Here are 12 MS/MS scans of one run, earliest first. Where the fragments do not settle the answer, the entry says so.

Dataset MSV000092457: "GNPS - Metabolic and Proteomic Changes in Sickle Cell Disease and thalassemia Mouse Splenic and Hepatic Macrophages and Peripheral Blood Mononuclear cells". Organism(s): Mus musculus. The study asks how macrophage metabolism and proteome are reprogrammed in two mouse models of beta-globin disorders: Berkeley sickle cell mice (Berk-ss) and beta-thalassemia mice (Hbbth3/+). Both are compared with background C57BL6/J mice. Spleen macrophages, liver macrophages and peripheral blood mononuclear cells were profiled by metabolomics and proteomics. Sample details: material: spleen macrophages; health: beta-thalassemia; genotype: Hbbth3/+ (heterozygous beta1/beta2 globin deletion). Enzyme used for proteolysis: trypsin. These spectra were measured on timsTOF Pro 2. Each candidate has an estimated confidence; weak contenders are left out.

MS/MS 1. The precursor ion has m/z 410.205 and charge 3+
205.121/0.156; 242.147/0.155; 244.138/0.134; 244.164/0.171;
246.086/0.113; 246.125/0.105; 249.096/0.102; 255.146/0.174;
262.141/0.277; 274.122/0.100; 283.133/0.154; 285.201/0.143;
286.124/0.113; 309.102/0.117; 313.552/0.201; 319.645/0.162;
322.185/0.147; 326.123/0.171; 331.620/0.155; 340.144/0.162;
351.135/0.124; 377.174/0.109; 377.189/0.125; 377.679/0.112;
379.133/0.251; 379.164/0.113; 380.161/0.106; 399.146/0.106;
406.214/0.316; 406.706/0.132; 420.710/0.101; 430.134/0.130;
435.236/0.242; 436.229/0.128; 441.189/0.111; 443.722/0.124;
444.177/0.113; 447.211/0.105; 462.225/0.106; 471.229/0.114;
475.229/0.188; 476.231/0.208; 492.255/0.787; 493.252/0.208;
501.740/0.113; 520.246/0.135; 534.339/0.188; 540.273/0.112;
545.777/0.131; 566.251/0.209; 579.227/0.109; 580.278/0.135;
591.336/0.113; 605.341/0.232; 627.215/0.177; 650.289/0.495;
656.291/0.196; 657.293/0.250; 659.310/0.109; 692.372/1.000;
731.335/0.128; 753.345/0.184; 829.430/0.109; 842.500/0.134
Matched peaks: 435.236 = y3, 492.255 = y4, 605.341 = y5, 692.372 = y6, 829.430 = y7, 475.229 = y4-NH3, 406.214 = y7-H2O^2, 406.706 = y7-NH3^2
Best candidate: NLN(deam)GHSIGPYR - moderate; or N(deam)LNGHSIGPYR - very low
Protein match: Methionine aminopeptidase 2 (Metap2, O08663)
Location: 327-337
Taxon: Mus musculus

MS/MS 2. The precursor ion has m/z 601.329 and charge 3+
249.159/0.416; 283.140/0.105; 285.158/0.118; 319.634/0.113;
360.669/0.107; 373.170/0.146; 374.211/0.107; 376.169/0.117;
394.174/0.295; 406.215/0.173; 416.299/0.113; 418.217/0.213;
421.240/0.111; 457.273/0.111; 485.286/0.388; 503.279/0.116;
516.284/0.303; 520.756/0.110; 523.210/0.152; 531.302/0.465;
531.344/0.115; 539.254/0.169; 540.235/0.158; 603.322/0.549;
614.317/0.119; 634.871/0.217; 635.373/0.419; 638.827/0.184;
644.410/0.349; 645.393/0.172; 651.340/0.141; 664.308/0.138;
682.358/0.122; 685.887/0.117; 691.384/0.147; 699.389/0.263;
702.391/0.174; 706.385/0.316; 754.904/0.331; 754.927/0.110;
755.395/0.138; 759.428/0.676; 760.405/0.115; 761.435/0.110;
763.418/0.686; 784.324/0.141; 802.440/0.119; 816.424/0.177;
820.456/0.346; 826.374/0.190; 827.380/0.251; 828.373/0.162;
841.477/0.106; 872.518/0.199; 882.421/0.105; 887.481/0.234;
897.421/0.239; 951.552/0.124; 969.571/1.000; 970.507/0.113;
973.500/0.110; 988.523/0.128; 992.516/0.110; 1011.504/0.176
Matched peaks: 416.299 = y3, 644.410 = y5, 759.428 = y6, 872.518 = y7, 969.571 = y8, 485.286 = y8^2, 634.871 = y11^2, 699.389 = y12^2, 763.418 = y13^2, 951.552 = y8-H2O, 754.904 = y13-NH3^2, 249.159 = a2
Best candidate: YLQENGKPLDEVLRK - very high
Protein match: Annexin A1 (Anxa1, P10107)
Location: 84-98
Taxon: Mus musculus

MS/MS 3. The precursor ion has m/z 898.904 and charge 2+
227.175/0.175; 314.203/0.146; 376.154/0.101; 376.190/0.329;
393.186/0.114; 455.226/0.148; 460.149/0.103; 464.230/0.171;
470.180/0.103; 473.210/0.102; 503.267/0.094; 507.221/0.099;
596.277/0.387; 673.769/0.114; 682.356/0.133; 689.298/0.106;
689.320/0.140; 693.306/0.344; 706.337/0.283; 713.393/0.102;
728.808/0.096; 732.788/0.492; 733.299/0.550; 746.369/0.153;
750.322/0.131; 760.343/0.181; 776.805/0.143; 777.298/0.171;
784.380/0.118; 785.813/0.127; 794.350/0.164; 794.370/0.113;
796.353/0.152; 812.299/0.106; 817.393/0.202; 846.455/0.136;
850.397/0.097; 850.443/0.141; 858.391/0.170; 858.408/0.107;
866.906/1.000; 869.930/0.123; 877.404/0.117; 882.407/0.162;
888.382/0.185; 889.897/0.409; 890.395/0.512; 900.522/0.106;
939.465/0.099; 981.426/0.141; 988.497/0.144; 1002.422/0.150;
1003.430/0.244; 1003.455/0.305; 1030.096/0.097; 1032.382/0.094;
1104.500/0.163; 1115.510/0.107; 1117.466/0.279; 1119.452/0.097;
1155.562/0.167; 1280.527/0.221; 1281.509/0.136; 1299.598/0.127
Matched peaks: 393.186 = y3, 464.230 = y4, 746.369 = y7, 817.393 = y8, 1003.455 = y10, 1104.500 = y11, 706.337 = y14^2, 693.306 = b6, 794.350 = b7, 682.356 = y7-CH4SO, 866.906 = precursor-CH4SO^2, 889.897 = precursor-H2O^2, 890.395 = precursor-NH3^2
Best candidate: C(pyrocam)LELGHTGEAGPQAM(ox)AR - low

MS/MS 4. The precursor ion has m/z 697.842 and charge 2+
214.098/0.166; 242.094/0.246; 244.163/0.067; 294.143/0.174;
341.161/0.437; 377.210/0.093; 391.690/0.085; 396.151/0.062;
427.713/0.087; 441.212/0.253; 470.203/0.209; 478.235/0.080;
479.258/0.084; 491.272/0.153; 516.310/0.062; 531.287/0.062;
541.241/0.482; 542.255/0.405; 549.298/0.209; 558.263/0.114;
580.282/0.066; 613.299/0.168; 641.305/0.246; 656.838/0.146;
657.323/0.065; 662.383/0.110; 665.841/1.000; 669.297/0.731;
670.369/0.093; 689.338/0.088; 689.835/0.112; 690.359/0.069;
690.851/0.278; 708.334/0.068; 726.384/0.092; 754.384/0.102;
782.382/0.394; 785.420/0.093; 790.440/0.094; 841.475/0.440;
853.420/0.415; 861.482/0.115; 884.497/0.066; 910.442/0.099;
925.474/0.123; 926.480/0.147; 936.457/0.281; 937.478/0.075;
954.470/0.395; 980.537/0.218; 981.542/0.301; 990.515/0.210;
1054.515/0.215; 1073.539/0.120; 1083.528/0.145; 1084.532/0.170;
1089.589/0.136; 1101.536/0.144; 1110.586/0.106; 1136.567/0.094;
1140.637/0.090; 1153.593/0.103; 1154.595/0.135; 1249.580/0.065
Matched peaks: no assignments
Best candidate: not identified

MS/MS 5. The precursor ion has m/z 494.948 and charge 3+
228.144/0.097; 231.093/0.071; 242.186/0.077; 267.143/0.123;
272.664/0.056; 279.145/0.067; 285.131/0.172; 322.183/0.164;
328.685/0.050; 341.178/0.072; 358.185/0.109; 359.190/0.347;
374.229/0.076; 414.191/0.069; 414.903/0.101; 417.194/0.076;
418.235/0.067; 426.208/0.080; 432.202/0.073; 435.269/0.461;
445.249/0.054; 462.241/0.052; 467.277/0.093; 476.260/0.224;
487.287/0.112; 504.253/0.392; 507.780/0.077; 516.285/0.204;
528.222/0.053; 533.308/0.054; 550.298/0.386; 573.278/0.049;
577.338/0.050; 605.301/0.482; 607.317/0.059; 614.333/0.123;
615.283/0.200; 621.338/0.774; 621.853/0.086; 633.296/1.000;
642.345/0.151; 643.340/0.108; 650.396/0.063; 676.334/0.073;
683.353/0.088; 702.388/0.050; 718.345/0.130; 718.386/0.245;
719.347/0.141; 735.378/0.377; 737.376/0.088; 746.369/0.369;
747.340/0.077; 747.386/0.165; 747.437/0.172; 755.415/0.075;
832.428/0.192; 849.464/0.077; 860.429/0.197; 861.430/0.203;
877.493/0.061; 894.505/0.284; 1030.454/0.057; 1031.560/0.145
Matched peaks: no assignments
Best candidate: no confident match

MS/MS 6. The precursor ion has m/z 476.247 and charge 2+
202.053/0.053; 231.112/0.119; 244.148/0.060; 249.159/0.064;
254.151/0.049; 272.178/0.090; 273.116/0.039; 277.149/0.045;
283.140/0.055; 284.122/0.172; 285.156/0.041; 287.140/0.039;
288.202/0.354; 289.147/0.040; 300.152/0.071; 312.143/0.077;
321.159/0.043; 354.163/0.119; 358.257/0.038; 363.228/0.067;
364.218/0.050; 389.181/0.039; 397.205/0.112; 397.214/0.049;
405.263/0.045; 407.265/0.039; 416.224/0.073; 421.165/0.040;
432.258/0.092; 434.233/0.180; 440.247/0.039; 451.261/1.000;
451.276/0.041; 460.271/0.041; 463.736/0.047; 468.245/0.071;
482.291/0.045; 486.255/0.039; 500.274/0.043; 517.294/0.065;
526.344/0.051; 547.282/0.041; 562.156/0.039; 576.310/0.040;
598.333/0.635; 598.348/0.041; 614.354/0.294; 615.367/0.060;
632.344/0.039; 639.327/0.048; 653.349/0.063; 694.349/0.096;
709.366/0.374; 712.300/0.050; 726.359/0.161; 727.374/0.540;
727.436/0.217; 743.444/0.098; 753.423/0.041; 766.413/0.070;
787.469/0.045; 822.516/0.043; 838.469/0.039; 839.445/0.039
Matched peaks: 288.202 = y2, 451.261 = y3, 598.333 = y4, 727.374 = y5, 354.163 = b3, 434.233 = y3-NH3, 709.366 = y5-H2O
Best candidate: (pyro)-ELEFYLR - low

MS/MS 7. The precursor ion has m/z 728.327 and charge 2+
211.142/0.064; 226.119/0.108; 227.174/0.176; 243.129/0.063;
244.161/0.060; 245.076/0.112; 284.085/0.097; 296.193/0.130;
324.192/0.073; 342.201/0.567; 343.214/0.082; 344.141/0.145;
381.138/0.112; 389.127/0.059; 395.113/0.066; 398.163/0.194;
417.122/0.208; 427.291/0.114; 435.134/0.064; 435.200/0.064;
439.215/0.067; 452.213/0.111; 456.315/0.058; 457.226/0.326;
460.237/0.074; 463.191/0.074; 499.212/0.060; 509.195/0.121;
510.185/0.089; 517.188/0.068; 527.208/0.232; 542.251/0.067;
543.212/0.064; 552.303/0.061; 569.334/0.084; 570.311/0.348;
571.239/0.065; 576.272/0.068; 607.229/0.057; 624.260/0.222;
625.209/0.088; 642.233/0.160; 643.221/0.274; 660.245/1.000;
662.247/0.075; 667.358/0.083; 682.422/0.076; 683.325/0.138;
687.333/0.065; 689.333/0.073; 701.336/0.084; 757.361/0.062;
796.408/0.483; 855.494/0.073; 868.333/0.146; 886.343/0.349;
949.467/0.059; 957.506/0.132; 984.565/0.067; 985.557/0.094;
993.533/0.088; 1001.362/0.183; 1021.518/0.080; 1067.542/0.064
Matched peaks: 435.134 = y4, 660.245 = y6, 886.343 = y8, 1001.362 = y9, 227.174 = b2, 342.201 = b3, 570.311 = b5, 667.358 = b6, 796.408 = b7, 1021.518 = b9, 245.076 = y2-H2O, 417.122 = y4-H2O, 642.233 = y6-H2O, 643.221 = y6-NH3, 868.333 = y8-H2O, 324.192 = b3-H2O, 552.303 = b5-H2O, 226.119 = internal-PQ, 398.163 = internal-PQGD, 452.213 = internal-PEPQ, 457.226 = internal-LDLD, 527.208 = internal-PQGDE, 624.260 = internal-PEPQGD
Best candidate: LLDLDPEPQGDED - very high

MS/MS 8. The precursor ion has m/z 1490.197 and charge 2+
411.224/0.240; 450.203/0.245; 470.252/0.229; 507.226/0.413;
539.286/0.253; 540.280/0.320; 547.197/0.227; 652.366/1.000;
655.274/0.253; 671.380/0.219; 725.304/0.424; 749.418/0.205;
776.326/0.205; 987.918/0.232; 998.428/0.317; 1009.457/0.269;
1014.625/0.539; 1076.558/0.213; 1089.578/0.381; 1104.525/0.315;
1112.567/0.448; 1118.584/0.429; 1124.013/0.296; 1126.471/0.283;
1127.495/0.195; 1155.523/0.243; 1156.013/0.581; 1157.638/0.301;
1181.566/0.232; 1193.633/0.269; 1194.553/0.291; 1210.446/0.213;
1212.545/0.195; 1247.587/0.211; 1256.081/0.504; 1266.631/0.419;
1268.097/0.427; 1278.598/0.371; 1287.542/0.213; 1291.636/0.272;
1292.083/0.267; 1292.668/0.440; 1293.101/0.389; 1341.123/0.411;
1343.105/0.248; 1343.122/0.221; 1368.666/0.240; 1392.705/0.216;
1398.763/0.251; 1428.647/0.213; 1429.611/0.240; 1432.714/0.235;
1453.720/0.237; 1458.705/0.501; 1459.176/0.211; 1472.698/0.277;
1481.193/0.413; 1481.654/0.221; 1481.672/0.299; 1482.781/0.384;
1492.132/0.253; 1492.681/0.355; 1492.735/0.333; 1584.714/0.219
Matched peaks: 450.203 = y3, 507.226 = y4, 725.304 = y6, 998.428 = y8, 1126.471 = y9, 1155.523 = y20^2, 470.252 = b5, 1266.631 = b12, 1481.654 = y13-H2O, 539.286 = b6-H2O, 652.366 = b7-H2O, 749.418 = b8-H2O, 1481.193 = precursor-H2O^2, 1481.672 = precursor-NH3^2
Best candidate: EVAVASLPQQDQTLSQGTQC(cam)LAM(ox)GW(diox)GR - very low

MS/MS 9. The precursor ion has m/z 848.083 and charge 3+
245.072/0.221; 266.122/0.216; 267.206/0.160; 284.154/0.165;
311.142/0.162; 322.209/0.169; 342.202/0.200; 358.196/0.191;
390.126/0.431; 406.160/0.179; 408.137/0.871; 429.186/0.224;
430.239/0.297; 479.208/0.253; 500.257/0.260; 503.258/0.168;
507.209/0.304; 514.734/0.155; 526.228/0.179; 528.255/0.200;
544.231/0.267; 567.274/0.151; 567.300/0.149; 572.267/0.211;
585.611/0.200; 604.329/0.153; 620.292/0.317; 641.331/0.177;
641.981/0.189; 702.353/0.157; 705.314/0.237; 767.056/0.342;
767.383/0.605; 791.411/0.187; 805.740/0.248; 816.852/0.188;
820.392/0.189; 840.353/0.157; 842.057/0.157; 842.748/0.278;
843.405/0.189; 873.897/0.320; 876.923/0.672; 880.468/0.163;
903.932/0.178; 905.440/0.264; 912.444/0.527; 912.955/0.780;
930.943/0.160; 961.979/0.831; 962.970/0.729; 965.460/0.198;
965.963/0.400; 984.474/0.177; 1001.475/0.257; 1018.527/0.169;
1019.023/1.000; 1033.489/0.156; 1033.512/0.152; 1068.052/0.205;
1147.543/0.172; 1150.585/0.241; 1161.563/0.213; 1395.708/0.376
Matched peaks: 430.239 = y4, 567.300 = y5, 284.154 = y5^2, 767.383 = y7, 880.468 = y8, 1395.708 = y12, 876.923 = y15^2, 912.444 = y16^2, 961.979 = y17^2, 1018.527 = y18^2, 1068.052 = y19^2, 408.137 = b3, 507.209 = b4, 620.292 = b5, 984.474 = b9, 1147.543 = b10, 903.932 = y16-NH3^2, 390.126 = b3-H2O, 429.186 = internal-AGHY
Best candidate: EDYVLVAGHYPIW(diox)SIAEHGPTR - high
Protein match: Tartrate-resistant acid phosphatase type 5 (Acp5, Q05117)
Location: 199-220
Taxon: Mus musculus

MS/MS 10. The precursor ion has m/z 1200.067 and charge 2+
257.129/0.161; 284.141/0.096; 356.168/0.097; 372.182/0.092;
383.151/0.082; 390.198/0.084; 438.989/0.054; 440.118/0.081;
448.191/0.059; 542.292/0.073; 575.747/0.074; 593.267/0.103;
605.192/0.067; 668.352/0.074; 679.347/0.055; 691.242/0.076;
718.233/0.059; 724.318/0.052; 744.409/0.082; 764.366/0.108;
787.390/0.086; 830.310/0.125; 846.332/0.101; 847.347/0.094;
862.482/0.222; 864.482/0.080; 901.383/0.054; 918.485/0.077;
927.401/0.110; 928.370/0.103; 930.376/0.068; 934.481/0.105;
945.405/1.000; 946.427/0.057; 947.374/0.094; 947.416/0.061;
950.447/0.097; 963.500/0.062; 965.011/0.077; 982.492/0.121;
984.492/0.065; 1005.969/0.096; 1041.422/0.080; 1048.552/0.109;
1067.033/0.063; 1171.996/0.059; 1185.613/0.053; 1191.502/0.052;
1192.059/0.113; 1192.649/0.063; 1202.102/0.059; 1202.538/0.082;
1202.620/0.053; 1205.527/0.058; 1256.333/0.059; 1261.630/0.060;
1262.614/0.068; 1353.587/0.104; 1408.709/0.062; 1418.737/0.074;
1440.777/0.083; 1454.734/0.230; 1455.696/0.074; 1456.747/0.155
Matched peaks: 390.198 = y3, 862.482 = y7, 679.347 = y11^2, 1454.734 = y12, 718.233 = b6, 846.332 = b7, 945.405 = b8, 1205.527 = b10, 372.182 = y3-H2O, 927.401 = b8-H2O, 928.370 = b8-NH3
Best candidate: C(cam)TTEEN(-nh3)KVPYFNAPVYLENK - very low

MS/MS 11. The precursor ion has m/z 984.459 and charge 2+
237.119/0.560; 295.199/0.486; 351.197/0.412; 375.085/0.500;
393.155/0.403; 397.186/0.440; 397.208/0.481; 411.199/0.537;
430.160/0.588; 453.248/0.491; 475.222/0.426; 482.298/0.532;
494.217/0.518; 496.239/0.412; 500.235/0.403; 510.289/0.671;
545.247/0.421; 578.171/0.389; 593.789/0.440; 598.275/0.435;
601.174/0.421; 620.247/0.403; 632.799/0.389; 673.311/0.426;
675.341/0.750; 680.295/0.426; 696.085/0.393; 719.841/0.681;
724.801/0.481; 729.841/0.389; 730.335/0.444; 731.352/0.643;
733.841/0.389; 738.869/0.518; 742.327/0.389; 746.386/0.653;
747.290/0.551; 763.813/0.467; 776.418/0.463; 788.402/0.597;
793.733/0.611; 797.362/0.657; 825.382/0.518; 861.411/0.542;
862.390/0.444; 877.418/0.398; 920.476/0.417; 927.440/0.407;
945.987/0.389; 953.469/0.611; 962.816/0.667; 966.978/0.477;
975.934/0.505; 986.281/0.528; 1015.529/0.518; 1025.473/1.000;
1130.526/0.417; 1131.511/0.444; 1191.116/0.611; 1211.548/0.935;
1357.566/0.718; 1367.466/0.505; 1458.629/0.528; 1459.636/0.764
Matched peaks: 675.341 = y6, 861.411 = y8, 1357.566 = y11, 1458.629 = y12, 397.208 = b4, 510.289 = b5, 482.298 = a5, 975.934 = precursor-NH3^2, 1459.636 = y12 M+1
Best candidate: GPELLTMW(diox)FGESEANVR - very low; or GPELLTM(diox)WFGESEANVR - very low

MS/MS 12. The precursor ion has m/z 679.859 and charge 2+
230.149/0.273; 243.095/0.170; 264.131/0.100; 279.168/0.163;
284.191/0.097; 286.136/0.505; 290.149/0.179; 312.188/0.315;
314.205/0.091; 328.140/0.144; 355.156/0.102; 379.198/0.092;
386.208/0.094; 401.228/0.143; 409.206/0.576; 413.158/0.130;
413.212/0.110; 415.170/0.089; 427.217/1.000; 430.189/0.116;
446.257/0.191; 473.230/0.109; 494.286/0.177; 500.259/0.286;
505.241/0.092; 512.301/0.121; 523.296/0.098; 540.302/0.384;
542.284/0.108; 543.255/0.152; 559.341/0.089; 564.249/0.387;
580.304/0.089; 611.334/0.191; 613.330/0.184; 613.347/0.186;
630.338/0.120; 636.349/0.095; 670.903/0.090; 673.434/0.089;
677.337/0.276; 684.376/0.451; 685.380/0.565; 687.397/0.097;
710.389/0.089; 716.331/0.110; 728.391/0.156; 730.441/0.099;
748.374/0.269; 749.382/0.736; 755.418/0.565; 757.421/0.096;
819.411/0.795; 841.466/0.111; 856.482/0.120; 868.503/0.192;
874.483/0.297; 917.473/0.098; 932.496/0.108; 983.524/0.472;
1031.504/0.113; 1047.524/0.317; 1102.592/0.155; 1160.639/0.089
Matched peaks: 564.249 = y4, 677.337 = y5, 748.374 = y6, 819.411 = y7, 932.496 = y8, 1047.524 = y9, 312.188 = b3, 427.217 = b4, 540.302 = b5, 611.334 = b6, 500.259 = y4-CH4SO, 684.376 = y6-CH4SO, 755.418 = y7-CH4SO, 983.524 = y9-CH4SO, 409.206 = b4-H2O, 284.191 = a3, 286.136 = internal-GLD
Best candidate: (fo)-IGLDLAALNM(ox)QR - high
Protein match: Eosinophil peroxidase (Epx, P49290)
Location: 552-563
Taxon: Mus musculus